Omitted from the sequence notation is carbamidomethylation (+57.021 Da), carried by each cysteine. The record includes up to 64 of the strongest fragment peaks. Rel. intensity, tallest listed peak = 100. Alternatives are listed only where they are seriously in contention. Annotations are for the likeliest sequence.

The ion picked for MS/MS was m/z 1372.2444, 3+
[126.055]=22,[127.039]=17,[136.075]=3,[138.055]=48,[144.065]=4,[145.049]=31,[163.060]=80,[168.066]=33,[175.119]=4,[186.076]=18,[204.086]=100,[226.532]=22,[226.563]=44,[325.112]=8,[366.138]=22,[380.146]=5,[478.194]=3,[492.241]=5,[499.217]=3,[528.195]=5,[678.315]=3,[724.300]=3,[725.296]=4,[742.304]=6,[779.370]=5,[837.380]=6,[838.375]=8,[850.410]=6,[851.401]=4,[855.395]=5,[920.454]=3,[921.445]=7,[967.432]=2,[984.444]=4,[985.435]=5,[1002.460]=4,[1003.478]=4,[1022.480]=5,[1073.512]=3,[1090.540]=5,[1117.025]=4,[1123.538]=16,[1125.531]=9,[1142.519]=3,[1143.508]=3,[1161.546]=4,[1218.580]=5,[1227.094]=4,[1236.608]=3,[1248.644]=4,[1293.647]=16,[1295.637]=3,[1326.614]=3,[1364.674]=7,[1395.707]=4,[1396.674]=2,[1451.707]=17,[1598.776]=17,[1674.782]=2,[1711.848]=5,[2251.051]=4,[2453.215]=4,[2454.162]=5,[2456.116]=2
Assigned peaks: immonium Y (136.075), HexNAc fragment (138.055), HexNAc fragment (144.065), HexNAc-2H2O (168.066), y1+ (175.119), HexNAc-H2O (186.076), HexNAc (204.086), HexHexNAc (366.138), b3+ (380.146), int TDFN (478.194), Hex2HexNAc (528.195), b6-H2O+ (724.300), b6+ (742.304), b7-H2O+ (837.380), b7-NH3+ (838.375), b7+ (855.395), y8+ (920.454), b8-H2O+ (984.444), b8-NH3+ (985.435), b8+ (1002.460), Y0++ (1125.531), b10-H2O+ (1142.519), b10-NH3+ (1143.508), Y1++ (1227.094), y12+ (1248.644), y13+ (1395.707), b16+ (1674.782)
Peptide matches:
- YTDFNTLFSAGITTAATWN[+1864.6342]R, probability 90%
Mods: an N-glycan of composition HexNAc2Hex9 on N19
Molecular formula: C172H264N28O87
Theoretical neutral mass: 4113.7095 Da
Error: +0.5 ppm
Share of listed intensity explained: 44%
Backbone bonds with an ion: 7 of 19
Order not fixed by the main ion series: Y1-D3, F4-T6, S9-I12, T13-A16, T17-N19

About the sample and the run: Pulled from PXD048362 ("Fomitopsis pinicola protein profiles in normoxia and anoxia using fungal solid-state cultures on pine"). Taxonomy: Fomitopsis pinicola. Proteolytic enzyme: trypsin. Mass spectrometer: Orbitrap Exploris 480.